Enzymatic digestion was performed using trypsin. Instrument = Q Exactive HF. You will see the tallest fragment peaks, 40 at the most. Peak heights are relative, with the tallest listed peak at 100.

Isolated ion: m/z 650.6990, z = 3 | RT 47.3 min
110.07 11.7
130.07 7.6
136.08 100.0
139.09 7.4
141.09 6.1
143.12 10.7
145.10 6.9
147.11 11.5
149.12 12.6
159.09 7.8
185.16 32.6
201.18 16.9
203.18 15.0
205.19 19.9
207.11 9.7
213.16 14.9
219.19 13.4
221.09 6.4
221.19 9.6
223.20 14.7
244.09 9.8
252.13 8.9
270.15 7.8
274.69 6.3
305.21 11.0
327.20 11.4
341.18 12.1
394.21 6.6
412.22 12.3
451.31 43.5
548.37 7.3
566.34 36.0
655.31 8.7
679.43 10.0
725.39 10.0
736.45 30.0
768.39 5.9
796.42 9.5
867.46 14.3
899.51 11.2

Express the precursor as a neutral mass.
From (m/z − 1.00728) × 3 we get 1949.075 Da.

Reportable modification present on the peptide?
Reportable modification: yes; an iTRAQ 8-plex tag on K16.

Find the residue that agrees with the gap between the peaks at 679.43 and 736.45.
With a residue mass of 57.02, glycine (G) matches the gap of 57.02.

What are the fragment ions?
451.31 → y1 +K(itraq8)
566.34 → y2 +D
679.43 → y3 +L
736.45 → y4 +G
899.51 → y5 +Y
213.16 → b2 +VI
327.20 → b3 +N
725.39 → b7
796.42 → b8 +A
867.46 → b9 +A
185.16 → a2
221.09 → internal YG
244.09 → internal NE
252.13 → internal PTA-H2O
270.15 → internal PTA
412.22 → internal PTAAA
136.08 → Y immonium

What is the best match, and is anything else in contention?
VINEPTAAALAYGLDK(itraq8)
Posterior probability: 99%

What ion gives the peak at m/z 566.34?
m/z 566.34 is identified as y2, representing the last 2 residues (DK), charge 1+.

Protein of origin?
Stress-70 protein, mitochondrial (HSPA9, A0A452FBM2), residues 219 to 234 (shared; other genes: 1).

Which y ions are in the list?
y1, y2, y3, y4 and y5.

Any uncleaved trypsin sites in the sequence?
Missed sites: 0.